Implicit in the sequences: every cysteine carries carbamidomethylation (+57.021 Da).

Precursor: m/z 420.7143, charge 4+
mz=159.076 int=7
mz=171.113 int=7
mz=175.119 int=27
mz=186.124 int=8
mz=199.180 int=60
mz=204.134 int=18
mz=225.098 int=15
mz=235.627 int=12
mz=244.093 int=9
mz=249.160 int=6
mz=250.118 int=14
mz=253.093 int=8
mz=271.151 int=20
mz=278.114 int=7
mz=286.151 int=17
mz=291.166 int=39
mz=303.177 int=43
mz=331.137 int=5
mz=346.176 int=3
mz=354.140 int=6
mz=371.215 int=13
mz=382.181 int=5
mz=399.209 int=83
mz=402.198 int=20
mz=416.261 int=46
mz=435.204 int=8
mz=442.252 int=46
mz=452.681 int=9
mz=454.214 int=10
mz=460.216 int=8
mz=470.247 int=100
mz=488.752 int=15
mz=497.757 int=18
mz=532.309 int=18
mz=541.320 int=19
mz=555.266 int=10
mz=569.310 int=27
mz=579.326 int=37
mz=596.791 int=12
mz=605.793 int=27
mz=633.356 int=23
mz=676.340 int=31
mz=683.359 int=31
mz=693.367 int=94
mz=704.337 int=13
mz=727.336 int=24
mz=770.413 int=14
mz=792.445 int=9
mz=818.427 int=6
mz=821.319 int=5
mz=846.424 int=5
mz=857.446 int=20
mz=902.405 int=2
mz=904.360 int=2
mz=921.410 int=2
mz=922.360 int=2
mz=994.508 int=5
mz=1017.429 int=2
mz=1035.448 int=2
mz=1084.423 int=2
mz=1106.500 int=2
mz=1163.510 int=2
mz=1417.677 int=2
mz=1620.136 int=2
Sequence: LLGGETDHSHTLQSGK (prob. 0.99)
Formula: C70H114N22O26 | Calculated mass: 1678.8275 Da | Precursor mass error: +0.4 ppm | Share of listed intensity explained: 30% | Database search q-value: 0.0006 | Taxon: Salmo salar | Residues whose order the peaks leave open: G3-E5, L12-Q13, G15-K16
What each peak is:
199.180	a_2
291.166	y_3
605.793	y_11++
727.336	y_14++
633.356	y_6
857.446	y_8
402.198	y_4-NH3
497.757	y_9++
204.134	y_2
532.309	y_5
488.752	y_9-H2O++
770.413	y_7
596.791	y_11-H2O++
555.266	y_10++
244.093	internal GGE
186.124	y_2-H2O
354.140	internal TDH
994.508	y_9

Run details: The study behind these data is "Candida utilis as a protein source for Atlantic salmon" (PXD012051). The sample is from Salmo salar. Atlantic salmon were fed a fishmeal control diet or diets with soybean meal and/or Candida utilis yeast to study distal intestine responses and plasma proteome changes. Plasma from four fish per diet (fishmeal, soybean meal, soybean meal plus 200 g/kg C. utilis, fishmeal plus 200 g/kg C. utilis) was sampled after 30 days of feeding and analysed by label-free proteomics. Conditions of this sample: material: blood plasma. For digestion, trypsin was used. Data were collected on Q Exactive.